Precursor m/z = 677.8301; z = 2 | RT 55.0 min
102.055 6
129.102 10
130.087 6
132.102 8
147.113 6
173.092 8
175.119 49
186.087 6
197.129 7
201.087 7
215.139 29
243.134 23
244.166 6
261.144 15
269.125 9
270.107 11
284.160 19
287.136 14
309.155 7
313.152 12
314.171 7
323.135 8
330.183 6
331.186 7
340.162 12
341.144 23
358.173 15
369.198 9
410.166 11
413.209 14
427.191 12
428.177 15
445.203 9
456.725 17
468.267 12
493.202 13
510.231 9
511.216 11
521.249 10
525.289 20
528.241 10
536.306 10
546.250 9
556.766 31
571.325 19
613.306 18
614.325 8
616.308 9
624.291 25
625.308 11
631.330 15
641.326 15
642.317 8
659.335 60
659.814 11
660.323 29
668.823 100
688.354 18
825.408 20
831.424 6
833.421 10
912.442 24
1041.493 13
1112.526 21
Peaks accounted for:
175.119,y1 +R
369.198,y2 +H(+57.02)
468.267,y3 +V
525.289,y4 +G
688.354,y5 +Y
825.408,y6 +H
413.209,y6++
912.442,y7 +S
456.725,y7++
1041.493,y8 +E
521.249,y8++
1112.526,y9 +A
556.766,y9++
613.306,y10++ +L
243.134,b2 +EL
314.171,b3 +A
102.055,a1
215.139,a2
668.823,precursor-H2O++
173.092,int(AE-CO)
201.087,int(AE)
Top candidate: ELAESHYGVH(+57.02)R - highly likely, 85%; or something unlisted - less likely, 15%
Molecular formula: C58H87N19O19
Calculated monoisotopic mass: 1353.6426 Da
Error: +2.3 ppm
Matched intensity: 46%
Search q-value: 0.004
Order not fixed by the main ion series: none

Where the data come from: Enzyme used for proteolysis: trypsin. Acquisition details: instrument Q Exactive, fragmentation HCD.